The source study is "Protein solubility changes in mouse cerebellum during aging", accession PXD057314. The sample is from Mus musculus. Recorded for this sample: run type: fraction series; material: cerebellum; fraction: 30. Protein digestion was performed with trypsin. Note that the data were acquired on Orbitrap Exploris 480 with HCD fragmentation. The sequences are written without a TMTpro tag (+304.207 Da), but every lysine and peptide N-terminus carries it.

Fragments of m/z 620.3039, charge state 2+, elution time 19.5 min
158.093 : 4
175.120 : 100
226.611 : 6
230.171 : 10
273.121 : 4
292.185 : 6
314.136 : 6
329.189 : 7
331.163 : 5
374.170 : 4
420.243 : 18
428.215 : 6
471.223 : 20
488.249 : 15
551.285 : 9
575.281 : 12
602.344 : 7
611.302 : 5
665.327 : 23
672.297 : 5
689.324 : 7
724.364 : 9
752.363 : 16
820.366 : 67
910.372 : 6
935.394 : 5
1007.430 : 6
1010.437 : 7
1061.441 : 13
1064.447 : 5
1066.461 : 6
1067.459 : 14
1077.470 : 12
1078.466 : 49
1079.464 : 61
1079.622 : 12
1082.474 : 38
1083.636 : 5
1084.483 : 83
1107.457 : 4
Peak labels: 175.120 = y1 | 488.249 = y4 | 575.281 = y5 | 689.324 = y6 | 820.366 = y7 | 420.243 = b1 | 551.285 = b2 | 665.327 = b3 | 752.363 = b4 | 158.093 = y1-NH3 | 273.121 = y2-NH3 | 374.170 = y3-NH3 | 471.223 = y4-NH3 | 672.297 = y6-NH3 | 724.364 = a4 | 611.302 = precursor-H2O^2 | 314.136 = PTD internal
Best hit: DMNSPTDR
Estimated probability: 99%
Molecular formula: C43[13C]7H83N13[15N]2O19S
Theoretical neutral mass: 1238.5886 Da
Precursor error: +3.8 ppm
Explained intensity: 46%
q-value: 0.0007
Protein match: SLIT-ROBO Rho GTPase-activating protein 1 (Srgap1, Q91Z69)
Location: 809-816
Species: Mus musculus
Observed mass: 1238.593 Da
Residues whose order the peaks leave open: P5-D7